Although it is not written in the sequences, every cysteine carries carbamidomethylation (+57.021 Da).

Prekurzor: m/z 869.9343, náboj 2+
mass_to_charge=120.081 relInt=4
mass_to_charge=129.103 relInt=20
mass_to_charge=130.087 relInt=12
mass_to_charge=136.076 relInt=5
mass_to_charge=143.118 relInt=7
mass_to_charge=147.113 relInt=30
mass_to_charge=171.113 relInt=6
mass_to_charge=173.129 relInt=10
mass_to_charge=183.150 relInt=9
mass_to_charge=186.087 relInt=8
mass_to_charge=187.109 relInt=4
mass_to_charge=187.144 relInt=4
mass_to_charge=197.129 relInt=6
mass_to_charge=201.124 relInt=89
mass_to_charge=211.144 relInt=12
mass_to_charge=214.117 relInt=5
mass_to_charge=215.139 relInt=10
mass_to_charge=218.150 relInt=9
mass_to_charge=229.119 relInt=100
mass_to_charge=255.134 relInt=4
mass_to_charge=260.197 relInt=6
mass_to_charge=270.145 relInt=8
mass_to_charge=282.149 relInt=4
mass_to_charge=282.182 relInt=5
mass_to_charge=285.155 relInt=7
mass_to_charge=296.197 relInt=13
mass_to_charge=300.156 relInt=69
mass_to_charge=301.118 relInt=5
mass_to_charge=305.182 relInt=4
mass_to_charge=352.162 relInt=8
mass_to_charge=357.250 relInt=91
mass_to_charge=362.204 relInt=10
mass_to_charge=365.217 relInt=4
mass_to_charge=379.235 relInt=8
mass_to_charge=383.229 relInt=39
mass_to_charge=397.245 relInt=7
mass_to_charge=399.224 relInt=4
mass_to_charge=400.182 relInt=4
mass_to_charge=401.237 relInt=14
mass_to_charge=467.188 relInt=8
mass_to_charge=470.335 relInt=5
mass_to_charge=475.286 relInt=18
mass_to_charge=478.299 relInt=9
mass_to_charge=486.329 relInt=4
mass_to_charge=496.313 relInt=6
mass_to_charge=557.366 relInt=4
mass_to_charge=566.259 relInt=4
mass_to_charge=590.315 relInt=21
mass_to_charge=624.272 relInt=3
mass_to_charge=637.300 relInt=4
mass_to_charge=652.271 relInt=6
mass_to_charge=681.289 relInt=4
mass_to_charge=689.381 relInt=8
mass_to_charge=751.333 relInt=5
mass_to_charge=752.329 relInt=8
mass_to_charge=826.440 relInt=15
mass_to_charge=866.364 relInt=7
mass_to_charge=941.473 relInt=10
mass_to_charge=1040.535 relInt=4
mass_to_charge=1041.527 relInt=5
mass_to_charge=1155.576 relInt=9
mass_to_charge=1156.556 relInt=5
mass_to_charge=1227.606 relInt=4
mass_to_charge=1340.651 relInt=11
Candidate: DLAVNADVDHVDLGSAK - confident, 99%
Chemical formula: C73H119N21O28; Theoretical neutral mass: 1737.8533 Da; Mass error: +0.4 ppm; Share of listed intensity explained: 58%; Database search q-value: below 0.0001; Protein's organism: Proteus mirabilis; Neutral mass: 1737.854 Da; Residues whose order the peaks leave open: D1-L2, N5-D7
Peak annotations:
  129.103 y1-H2O
  130.087 y1-NH3
  143.118 internal AV-CO
  147.113 y1
  171.113 internal AV
  186.087 internal NA
  201.124 a2
  214.117 internal VN
  218.150 y2
  229.119 b2
  282.149 b3-H2O
  285.155 internal AVN
  300.156 b3
  305.182 y3
  352.162 internal VDH
  362.204 y4
  399.224 b4
  400.182 internal VNAD
  467.188 internal DVDH
  475.286 y5
  590.315 y6
  689.381 y7
  826.440 y8
  941.473 y9
  1040.535 y10
  1340.651 y13

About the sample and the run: The study's record names Candida albicans and Proteus mirabilis HI4320. Conditions of this sample: strain: HI4320; medium: KBM cell culture medium; treatment: none (unconditioned medium); time: 5 h. Proteins were cut into peptides with trypsin. Instrument = Q Exactive HF.